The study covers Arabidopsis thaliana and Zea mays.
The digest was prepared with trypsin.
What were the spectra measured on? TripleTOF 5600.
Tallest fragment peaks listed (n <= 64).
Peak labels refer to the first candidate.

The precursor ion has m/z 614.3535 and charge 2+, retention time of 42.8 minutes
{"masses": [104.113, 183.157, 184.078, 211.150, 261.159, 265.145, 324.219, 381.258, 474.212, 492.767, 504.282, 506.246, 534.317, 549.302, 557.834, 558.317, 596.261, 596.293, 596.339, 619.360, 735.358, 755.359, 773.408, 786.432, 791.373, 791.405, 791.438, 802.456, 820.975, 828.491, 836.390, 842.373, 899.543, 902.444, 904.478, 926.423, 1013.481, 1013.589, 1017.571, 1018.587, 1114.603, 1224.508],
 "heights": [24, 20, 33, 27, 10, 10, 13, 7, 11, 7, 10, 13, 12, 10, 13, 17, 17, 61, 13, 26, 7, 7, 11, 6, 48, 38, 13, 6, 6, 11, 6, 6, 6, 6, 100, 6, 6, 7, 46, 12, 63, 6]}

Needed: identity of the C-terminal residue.
Lysine (K).

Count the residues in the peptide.
It has 12 residues.

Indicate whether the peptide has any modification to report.
Negative.

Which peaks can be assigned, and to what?
y2+ at 261.16; y5+ at 506.25; y6+ at 619.36; y8+ at 791.37; y9+ at 904.48; y10+ at 1017.57; y11+ at 1114.60; b2+ at 211.15; b3+ at 324.22; y8-H2O+ at 773.41; y11-NH3++ at 549.30; a2+ at 183.16; int. PIIG at 381.26; y10+ isotope at 1018.59

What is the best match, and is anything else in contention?
  IPIIGDLTGSNK - 0.99